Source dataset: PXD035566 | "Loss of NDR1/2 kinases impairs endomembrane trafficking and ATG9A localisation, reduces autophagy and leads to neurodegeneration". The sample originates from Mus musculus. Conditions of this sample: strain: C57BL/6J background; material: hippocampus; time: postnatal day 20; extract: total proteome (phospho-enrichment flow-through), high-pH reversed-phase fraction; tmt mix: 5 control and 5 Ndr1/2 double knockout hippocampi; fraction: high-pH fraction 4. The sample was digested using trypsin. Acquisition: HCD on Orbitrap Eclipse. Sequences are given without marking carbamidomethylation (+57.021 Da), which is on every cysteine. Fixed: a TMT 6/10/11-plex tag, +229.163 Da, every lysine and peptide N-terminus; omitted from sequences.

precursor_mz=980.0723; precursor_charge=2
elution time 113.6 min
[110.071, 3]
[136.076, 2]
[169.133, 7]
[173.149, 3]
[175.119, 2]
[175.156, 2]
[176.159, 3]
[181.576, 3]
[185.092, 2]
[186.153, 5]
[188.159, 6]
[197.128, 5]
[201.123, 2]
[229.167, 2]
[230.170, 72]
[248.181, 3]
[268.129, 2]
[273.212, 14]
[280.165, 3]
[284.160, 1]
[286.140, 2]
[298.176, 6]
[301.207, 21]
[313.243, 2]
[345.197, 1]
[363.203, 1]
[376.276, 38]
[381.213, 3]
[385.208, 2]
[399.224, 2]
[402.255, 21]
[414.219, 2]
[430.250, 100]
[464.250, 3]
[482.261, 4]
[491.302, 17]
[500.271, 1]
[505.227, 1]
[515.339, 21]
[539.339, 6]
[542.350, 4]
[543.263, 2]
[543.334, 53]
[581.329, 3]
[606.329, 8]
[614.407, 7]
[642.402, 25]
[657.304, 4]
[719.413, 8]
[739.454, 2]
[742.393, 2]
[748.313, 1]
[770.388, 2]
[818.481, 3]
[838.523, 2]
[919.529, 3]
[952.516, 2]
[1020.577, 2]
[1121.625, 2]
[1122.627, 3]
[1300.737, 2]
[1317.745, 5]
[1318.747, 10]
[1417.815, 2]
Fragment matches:
- b2, 430.250
- intact tag, 230.170
- b3, 543.334
- y1, 376.276
- b4, 642.402
- a2, 402.255
- a3, 515.339
- b1, 301.207
- y2, 491.302
- a1, 273.212
- y4, 719.413
- y3, 606.329
- a4, 614.407
- VP-CO internal, 169.133
- PVT internal, 298.176
- VP internal, 197.128
- y10, 1317.745
- PVT-H2O internal, 280.165
- y5, 818.481
- y8 M+1, 1122.627
- y6, 919.529
- b6, 838.523
- y7, 1020.577
- y8, 1121.625
- VT internal, 201.123
- PVTT internal, 399.224
- b5, 739.454
- PVTTT internal, 500.271
Match: AEIVPVTTTVLDDK (secure, 99%)
Molecular formula: C82[13C]8H153N17[15N]2O28
Theoretical neutral mass: 1958.1342 Da
Matched intensity: 82%
Bond coverage: 13 of 13
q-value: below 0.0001
From protein: 3-ketoacyl-CoA thiolase A, peroxisomal (Acaa1a, Q921H8)
Organism: Mus musculus
Neutral mass: 1958.130 Da
Stretches of unproven order: none